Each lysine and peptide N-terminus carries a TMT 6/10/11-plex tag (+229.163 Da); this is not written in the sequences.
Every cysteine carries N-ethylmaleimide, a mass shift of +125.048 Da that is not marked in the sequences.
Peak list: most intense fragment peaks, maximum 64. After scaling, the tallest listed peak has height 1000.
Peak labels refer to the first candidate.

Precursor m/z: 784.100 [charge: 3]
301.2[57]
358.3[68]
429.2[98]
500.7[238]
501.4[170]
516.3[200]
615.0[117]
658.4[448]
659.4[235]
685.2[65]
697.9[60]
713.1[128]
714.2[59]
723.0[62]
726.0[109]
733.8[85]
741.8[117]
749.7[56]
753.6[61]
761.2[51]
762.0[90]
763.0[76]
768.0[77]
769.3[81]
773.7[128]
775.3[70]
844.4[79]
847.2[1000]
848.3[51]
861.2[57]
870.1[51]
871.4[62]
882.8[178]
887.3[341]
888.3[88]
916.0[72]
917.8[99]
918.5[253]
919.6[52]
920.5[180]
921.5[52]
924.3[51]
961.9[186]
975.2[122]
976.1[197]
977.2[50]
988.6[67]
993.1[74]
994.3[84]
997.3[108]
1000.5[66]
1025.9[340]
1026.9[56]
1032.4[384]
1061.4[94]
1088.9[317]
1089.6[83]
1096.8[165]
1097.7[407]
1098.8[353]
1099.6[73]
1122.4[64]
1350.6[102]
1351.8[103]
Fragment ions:
* 658.4 = y5
* 844.4 = y7 +AD
* 1000.5 = y8 +R
* 500.7 = y8++
* 615.0 = y10++ +LD
* 723.0 = y12++ +SE
* 918.5 = y16++
* 961.9 = y17++ +S
* 997.3 = y18++ +A
* 1025.9 = y19++ +G
* 301.2 = b1 +A
* 358.3 = b2 +G
* 429.2 = b3 +A
* 516.3 = b4 +S
* 1122.4 = b10
* 1350.6 = b12 +LD
* 847.2 = b15++ +RAD
* 882.8 = b16++ +A
* 1032.4 = b18++ +WL
* 1088.9 = b19++ +L
* 659.4 = y5 iso1
* 1351.8 = b12 iso1
Interpretation: AGASPPPVSELDRADAWLLR - near certain
Mods: only the fixed ones; Formula: C102[13C]4H169N28[15N]O31; Monoisotopic mass: 2349.2644 Da; Matched intensity: 51%; Backbone bonds with an ion: 12 of 19; Taxon: Mus musculus; Observed mass: 2349.278 Da; Order not shown by the fragments: P5-V8, S9-E10, L11-D12, A14-D15, W17-L18

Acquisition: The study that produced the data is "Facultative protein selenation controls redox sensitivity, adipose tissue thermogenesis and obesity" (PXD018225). The sample was obtained from Mus musculus. Proteins were cut into peptides with trypsin. Acquired on LTQ Orbitrap Velos with CID. The fragment scans are low resolution (about ±0.5 m/z).